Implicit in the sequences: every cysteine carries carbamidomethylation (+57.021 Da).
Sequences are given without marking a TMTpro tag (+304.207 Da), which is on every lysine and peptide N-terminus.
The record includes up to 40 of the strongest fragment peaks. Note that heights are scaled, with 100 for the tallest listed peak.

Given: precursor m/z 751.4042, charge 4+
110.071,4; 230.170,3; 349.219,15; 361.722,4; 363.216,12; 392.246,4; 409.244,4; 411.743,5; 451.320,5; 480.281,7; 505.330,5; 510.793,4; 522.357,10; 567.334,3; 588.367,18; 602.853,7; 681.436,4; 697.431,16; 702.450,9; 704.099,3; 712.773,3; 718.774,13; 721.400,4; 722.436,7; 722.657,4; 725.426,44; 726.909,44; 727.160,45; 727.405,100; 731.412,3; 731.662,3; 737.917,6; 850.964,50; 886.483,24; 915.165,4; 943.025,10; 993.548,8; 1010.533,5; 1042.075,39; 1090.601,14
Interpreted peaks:
| m/z | ion |
|---|---|
| 451.32 | y1 |
| 722.44 | y4 |
| 361.72 | y4 2+ |
| 737.92 | y12 2+ |
| 850.96 | y14 2+ |
| 886.48 | y15 2+ |
| 943.03 | y16 2+ |
| 993.55 | y17 2+ |
| 1042.08 | y18 2+ |
| 1090.60 | y19 2+ |
| 727.41 | y19 3+ |
| 392.25 | b1 |
| 505.33 | b2 |
| 588.37 | b3-H3PO4 |
| 725.43 | b4-H3PO4 |
| 363.22 | b4-H3PO4 2+ |
| 411.74 | b5-H3PO4 2+ |
| 510.79 | b7-H3PO4 2+ |
| 567.33 | b8-H3PO4 2+ |
| 602.85 | b9-H3PO4 2+ |
| 726.91 | parent-H3PO4 4+ |
| 409.24 | internal PPTI |
| 480.28 | internal PPTIA |
| 110.07 | immonium H |
| 727.16 | parent-H3PO4 4+ M+1 |
Candidate peptides:
1) SLT[+79.9663]HPPTIAPEGSRPQGGLPSSK (0.99)
Molecular formula: C116[13C]14H215N32[15N]4O42P | Calculated monoisotopic mass: 3001.5883 Da | Precursor error: -0.2 ppm | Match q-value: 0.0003 | Protein: Probable helicase senataxin (SETX, Q7Z333) | Protein positions: 2472-2494 | Protein's organism: Homo sapiens | Stretches of unproven order: T3-H4, P10-E11, G12-L19, P20-S22

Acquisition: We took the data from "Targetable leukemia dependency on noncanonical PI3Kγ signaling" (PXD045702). Source organism: Homo sapiens. Sample details: extract: phosphopeptide enrichment (Fe-NTA). Cleaved with trypsin. The fragmentation method was HCD, and the measurements were made on Orbitrap Fusion Lumos.